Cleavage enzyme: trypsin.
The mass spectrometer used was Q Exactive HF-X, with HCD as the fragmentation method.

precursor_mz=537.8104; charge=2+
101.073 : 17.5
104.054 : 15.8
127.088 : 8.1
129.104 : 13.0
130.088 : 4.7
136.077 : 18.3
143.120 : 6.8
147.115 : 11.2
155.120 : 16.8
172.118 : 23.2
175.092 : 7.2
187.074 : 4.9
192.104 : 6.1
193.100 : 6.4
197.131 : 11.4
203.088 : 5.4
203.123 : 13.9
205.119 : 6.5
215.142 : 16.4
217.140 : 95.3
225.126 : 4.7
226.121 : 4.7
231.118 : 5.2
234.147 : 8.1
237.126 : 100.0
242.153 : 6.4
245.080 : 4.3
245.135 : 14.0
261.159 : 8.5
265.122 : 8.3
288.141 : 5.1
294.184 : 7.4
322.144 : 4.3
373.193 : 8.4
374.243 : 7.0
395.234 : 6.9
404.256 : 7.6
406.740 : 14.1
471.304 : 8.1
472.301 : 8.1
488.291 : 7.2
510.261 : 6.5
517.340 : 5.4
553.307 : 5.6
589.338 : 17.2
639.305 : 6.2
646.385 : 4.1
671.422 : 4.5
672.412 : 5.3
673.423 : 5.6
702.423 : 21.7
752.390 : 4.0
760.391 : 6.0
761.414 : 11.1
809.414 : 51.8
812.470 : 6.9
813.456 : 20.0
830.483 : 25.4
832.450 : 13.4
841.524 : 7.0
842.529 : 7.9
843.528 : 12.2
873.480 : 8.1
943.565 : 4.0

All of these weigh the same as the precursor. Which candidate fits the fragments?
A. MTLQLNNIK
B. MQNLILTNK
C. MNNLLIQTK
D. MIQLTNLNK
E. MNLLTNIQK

The answer is D, MIQLTNLNK. b and y ions with a match: 4 for A, 3 for B, 2 for C, 10 for D and 2 for E.

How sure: 0.99
Explained peaks: {"147.115": "y1", "261.159": "y2", "374.243": "y3", "488.291": "y4", "589.338": "y5", "702.423": "y6", "830.483": "y7", "943.565": "y8", "245.135": "b2", "373.193": "b3", "129.104": "y1-H2O", "130.088": "y1-NH3", "812.470": "y7-H2O", "813.456": "y7-NH3", "406.740": "y7-H2O++", "217.140": "a2", "101.073": "Imm-Q", "104.054": "Imm-M"}
Probable co-eluting peptide: TYGLEDTFK, 2+, precursor 537.27. Ions: b2 265.122, y2 294.184, b3 322.144, y3 395.234, y4 510.261, y5 639.305, y6 752.390, y7 809.414